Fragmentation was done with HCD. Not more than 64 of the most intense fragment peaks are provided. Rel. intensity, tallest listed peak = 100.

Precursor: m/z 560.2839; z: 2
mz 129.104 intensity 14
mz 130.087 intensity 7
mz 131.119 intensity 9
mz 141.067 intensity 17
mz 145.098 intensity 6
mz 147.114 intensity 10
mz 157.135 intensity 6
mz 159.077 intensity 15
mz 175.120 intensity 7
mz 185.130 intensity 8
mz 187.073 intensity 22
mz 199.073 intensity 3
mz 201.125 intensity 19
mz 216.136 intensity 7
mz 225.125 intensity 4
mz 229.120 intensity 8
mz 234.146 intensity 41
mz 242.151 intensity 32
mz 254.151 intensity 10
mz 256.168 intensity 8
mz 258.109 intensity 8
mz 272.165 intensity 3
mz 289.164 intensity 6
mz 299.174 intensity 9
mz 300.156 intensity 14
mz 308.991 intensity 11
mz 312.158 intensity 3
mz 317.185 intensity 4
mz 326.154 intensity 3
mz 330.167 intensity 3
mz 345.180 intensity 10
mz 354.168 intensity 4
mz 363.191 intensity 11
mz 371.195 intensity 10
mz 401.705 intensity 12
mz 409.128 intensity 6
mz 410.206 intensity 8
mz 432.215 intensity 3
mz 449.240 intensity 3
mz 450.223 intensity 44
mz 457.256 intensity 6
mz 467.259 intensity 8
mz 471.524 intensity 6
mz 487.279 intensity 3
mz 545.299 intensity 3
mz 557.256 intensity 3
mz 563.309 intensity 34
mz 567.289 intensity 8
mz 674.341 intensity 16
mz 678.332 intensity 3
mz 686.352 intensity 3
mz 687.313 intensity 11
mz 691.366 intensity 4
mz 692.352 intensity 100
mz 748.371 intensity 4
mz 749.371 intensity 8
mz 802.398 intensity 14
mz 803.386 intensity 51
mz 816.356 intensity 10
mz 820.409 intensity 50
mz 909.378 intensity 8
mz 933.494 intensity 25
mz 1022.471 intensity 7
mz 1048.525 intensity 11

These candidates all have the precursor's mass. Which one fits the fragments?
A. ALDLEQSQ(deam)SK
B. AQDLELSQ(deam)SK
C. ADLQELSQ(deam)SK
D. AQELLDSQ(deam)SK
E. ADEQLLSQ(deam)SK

C

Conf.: 99%
Ion assignments:
- 129.104: y1-H2O+
- 130.087: y1-NH3+
- 147.114: y1+
- 159.077: a2+
- 187.073: b2+
- 201.125: int. LS
- 216.136: y2-H2O+
- 229.120: int. DL
- 234.146: y2+
- 242.151: int. LQ
- 258.109: int. QE
- 272.165: a3+
- 300.156: b3+
- 312.158: int. ELS-H2O
- 330.167: int. ELS
- 345.180: y3-H2O+
- 363.191: y3+
- 371.195: int. LQE
- 401.705: y7-H2O++
- 410.206: b4-H2O+
- 432.215: y4-H2O+
- 450.223: y4+
- 545.299: y5-H2O+
- 557.256: b5+
- 563.309: y5+
- 674.341: y6-H2O+
- 692.352: y6+
- 802.398: y7-H2O+
- 803.386: y7-NH3+
- 820.409: y7+
- 933.494: y8+
- 1048.525: y9+